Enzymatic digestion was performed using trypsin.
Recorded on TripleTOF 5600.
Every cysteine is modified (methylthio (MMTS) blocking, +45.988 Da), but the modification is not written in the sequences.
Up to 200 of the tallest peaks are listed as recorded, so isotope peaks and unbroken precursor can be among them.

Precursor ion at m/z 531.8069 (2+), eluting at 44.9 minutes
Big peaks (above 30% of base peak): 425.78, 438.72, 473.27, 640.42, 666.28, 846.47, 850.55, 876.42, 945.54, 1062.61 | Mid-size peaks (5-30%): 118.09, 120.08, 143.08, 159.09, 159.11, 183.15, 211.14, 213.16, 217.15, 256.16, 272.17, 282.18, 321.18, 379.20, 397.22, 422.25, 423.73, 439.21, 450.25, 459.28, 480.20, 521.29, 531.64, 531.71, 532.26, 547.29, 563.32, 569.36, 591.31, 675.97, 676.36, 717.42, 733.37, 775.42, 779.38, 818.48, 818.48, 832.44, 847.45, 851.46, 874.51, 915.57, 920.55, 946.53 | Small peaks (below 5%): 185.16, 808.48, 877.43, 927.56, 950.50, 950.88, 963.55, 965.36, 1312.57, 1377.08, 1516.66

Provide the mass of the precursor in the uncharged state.
The m/z less the proton mass (1.00728), all multiplied by 2, is 1061.599 Da.

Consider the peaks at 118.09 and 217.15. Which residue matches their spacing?
The spacing of 99.06 matches valine (V), whose residue mass is 99.07.

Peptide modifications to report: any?
No modifications to list.

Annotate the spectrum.
b8 (846.47), parent (1062.61), b9 (945.54), b9++ (473.27), a8 (818.48), b7 (733.37), b5 (450.25), b8++ (423.73), y2 (217.15), y1 (118.09), b9 isotope (946.53), b3 (256.16), b6 (547.29), y8 (920.55), a5 (422.25), b2 (143.08), immonium W (159.09), int(ALGH) (379.20), int(PWL) (397.22)

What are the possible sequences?
AALGHPWLVV (99%)